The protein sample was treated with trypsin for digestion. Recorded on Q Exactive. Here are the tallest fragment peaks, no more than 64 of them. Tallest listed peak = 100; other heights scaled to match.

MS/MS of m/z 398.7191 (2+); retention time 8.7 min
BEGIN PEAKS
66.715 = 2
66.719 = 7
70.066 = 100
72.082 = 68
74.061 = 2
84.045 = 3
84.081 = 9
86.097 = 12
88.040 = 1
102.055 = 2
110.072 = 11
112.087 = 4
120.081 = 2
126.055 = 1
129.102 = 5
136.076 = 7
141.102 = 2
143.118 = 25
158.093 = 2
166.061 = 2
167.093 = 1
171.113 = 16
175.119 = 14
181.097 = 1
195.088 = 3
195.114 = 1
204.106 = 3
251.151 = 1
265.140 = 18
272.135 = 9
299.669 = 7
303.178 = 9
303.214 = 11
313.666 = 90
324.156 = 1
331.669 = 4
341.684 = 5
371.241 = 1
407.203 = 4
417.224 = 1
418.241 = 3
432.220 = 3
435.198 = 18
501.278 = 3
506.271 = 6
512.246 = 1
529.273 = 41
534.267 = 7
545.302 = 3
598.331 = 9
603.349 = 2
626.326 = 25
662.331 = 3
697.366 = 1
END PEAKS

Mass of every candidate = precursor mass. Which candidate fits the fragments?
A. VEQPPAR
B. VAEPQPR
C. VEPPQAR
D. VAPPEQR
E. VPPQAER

Candidate D.

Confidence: very high
Fragment assignments:
m/z 175.12: y1
m/z 303.18: y2
m/z 432.22: y3
m/z 529.27: y4
m/z 265.14: y4^2
m/z 626.33: y5
m/z 313.67: y5^2
m/z 697.37: y6
m/z 171.11: b2
m/z 158.09: y1-17
m/z 512.25: y4-17
m/z 143.12: a2
m/z 195.11: int(PP)
m/z 324.16: int(PPE)
m/z 70.07: P immonium
m/z 72.08: V immonium
m/z 84.05: E-18 immonium
m/z 102.06: E immonium
m/z 112.09: R-17 immonium
Probable co-eluting peptide: RDYVPM[+15.9949]DKR, 3+, precursor 399.20. Ions: b2 272.14, y2 303.21, y3 418.24, b3 435.20, b4 534.27, y5 662.33